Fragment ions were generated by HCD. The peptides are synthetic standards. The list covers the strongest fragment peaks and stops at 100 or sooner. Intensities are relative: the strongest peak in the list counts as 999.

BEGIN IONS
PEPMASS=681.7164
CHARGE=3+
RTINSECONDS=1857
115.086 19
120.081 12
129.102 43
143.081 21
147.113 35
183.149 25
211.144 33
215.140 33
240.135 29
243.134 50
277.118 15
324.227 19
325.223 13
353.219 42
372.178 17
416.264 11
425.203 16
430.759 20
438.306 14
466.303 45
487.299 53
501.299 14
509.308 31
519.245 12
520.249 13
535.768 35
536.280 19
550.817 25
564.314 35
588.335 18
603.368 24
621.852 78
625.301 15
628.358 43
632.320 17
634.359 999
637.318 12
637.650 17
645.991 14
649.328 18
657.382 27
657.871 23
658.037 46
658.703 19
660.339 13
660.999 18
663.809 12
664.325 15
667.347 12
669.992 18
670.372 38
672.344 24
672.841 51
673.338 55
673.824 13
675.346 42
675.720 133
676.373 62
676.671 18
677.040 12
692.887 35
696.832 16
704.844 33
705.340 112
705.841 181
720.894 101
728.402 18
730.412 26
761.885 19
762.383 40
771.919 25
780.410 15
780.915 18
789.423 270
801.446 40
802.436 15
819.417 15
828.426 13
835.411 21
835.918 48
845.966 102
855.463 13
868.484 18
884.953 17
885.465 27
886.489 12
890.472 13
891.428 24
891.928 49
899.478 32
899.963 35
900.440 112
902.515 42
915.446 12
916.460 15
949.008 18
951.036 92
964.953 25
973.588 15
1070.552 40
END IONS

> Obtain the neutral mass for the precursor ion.
In daltons, 2042.127, from (m/z − 1.00728) × 3.

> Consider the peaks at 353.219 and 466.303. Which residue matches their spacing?
Peak-to-peak difference 113.084; matches leucine or isoleucine (L/I), residue mass 113.084.

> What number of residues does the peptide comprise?
Peptide length = 21 residues.

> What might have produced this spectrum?
AAPLLHTRLPGDAAASPSAVK
ID confidence: 99%

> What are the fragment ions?
115.086: a2+
129.102: y1-H2O+
143.081: b2+
147.113: y1+
240.135: b3+
324.227: internal-PLL
325.223: a4+
353.219: b4+
430.759: b8++
438.306: a5+
466.303: b5+
487.299: b9++
501.299: y5+
535.768: y12++
588.335: y6+
603.368: b6+
621.852: b12++
634.359: y19+++
657.382: b13++
658.037: y20+++
670.372: y14++
675.720: precursor-H2O+++
692.887: b14++
720.894: y15++
728.402: b15++
730.412: y8+
771.919: b16++
780.410: y16-H2O++
780.915: y16-NH3++
789.423: y16++
801.446: y9+
845.966: y17++
855.463: b18-NH3++
890.472: b19-H2O++
899.478: b19++
902.515: y18++
916.460: y10+
949.008: b20++
951.036: y19++
973.588: b9+
1070.552: y12+